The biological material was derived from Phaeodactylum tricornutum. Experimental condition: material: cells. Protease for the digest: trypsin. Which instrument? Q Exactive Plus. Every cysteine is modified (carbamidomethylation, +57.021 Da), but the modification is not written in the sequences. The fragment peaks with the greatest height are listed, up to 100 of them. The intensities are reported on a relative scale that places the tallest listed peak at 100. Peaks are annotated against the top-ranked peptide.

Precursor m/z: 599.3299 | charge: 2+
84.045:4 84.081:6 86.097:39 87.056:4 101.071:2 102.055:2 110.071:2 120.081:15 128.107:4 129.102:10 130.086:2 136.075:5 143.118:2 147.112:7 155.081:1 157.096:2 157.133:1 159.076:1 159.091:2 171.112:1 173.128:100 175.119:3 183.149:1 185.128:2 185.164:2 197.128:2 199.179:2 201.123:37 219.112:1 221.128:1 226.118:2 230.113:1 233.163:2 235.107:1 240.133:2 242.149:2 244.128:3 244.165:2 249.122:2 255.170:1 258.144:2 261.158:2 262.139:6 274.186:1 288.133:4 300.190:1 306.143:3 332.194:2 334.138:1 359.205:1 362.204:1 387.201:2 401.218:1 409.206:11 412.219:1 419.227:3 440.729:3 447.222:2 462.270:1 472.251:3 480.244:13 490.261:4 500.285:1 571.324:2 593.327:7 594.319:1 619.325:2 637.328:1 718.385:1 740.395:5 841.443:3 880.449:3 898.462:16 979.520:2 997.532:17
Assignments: 147.11 [y1]; 262.14 [y2]; 409.21 [y3]; 480.24 [y4]; 593.33 [y5]; 740.40 [y6]; 841.44 [y7]; 898.46 [y8]; 997.53 [y9]; 201.12 [b2]; 300.19 [b3]; 129.10 [y1-18]; 130.09 [y1-17]; 244.13 [y2-18]; 412.22 [y7-18^2]; 880.45 [y8-18]; 440.73 [y8-18^2]; 979.52 [y9-18]; 490.26 [y9-18^2]; 173.13 [a2]; 157.10 [VG internal]; 157.13 [LA-28 internal]; 159.08 [GT internal]; 185.13 [LA internal]; 219.11 [AF internal]; 221.13 [TF-28 internal]; 233.16 [FL-28 internal]; 240.13 [VGT-18 internal]; 249.12 [TF internal]; 258.14 [VGT internal]; 261.16 [FL internal]; 288.13 [GTF-18 internal]; 306.14 [GTF internal]; 332.19 [FLA internal]; 334.14 [AFD internal]; 362.20 [TFL internal]; 419.23 [GTFL internal]; 447.22 [LAFD internal]; 84.08 [imm(K-17)]; 86.10 [imm(L/I)]; 120.08 [imm(F)]
Proposed sequence: SIVGTFLAFDK 0.99
Chemical formula: C57H88N12O16
Monoisotopic mass: 1196.6441 Da
Precursor error: +0.9 ppm
Intensity explained: 84%
Bond coverage: 9 of 10
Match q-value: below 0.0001
Species: Phaeodactylum tricornutum
Observed mass: 1196.645 Da
Residues whose order the peaks leave open: S1-I2